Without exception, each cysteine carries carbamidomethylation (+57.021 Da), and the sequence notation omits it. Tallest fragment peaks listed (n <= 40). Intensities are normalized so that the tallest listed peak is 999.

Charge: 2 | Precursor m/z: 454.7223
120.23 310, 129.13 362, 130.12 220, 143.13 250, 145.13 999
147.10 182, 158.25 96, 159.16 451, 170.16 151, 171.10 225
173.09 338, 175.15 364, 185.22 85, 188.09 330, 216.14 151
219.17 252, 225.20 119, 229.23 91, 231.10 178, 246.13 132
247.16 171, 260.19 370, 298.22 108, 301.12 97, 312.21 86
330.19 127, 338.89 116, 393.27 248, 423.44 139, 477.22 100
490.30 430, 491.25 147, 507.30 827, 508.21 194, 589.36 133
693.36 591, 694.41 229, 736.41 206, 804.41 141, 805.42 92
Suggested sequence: NTWNFAR [very strong]
Modified residues: none
Formula: C41H57N13O11
Calculated mass: 907.4300 Da
Precursor error: -0.0 ppm
Matched intensity: 46%
Bonds covered: 5 of 6
Observed mass: 907.430 Da
Residues the ladder does not order: N1-T2
Assignments: 120.23 = immonium F, 159.16 = immonium W, 175.15 = y1+, 188.09 = a2+, 216.14 = b2+, 229.23 = y2-NH3+, 246.13 = y2+, 393.27 = y3+, 490.30 = y4-NH3+, 491.25 = y4-NH3+ iso1, 507.30 = y4+, 508.21 = y4+ iso1, 693.36 = y5+, 694.41 = y5+ iso1

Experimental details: The specimen is from Flavobacterium sp. 316. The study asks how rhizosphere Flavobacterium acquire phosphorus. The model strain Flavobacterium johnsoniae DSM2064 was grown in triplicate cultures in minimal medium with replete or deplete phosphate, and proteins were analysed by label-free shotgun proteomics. Conditions of this sample: strain: DSM2064 (UW101); treatment: phosphate deplete; dose: 50 µM KH2PO4; medium: Minimal A medium with glucose. Digestion: trypsin. MS instrument: Orbitrap Fusion ETD. Fragment masses are of low resolution, good to about 0.5 m/z.